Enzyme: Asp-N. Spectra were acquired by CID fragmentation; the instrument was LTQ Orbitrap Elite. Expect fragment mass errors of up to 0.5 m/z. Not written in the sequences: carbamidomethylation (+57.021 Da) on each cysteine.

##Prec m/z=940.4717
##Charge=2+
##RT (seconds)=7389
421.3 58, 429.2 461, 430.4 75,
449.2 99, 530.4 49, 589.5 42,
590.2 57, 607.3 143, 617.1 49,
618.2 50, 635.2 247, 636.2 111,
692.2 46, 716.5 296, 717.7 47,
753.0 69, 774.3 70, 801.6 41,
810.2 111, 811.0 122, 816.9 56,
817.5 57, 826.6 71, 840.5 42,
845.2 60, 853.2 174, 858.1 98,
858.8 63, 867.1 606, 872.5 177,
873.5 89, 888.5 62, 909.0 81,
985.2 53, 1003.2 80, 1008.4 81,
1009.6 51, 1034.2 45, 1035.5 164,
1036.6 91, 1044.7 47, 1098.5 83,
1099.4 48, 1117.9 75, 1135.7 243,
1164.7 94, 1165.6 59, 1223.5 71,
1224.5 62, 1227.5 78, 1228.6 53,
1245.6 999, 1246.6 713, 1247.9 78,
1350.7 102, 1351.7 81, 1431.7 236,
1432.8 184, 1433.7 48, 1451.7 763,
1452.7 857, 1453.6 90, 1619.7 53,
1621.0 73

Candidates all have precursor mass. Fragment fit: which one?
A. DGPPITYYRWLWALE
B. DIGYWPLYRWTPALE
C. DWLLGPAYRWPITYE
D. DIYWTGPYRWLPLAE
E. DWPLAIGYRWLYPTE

DIGYWPLYRWTPALE (B). Count the b and y ions that match: 4 for A, 18 for B, 2 for C, 4 for D and 3 for E.

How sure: confident, 99%
Peak identities: 1245.6 y10, 1452.7 b11 isotope, 1451.7 b11, 1246.6 y10 isotope, 867.1 b14^2, 429.2 y4, 716.5 y11^2 or y6, 635.2 b5, 1431.7 y11, 1432.8 y11 isotope, 872.5 y7, 1035.5 y8, 607.3 a5, 636.2 b5 isotope, 1350.7 b10, 449.2 b4, 1164.7 b9, 1036.6 y8 isotope, 873.5 y7 isotope, 1351.7 b10 isotope, 1008.4 b8, 826.6 y13^2, 1165.6 b9 isotope, 421.3 a4, 1619.7 b13, 618.2 b5-NH3, 617.1 b5-H2O, 530.4 y5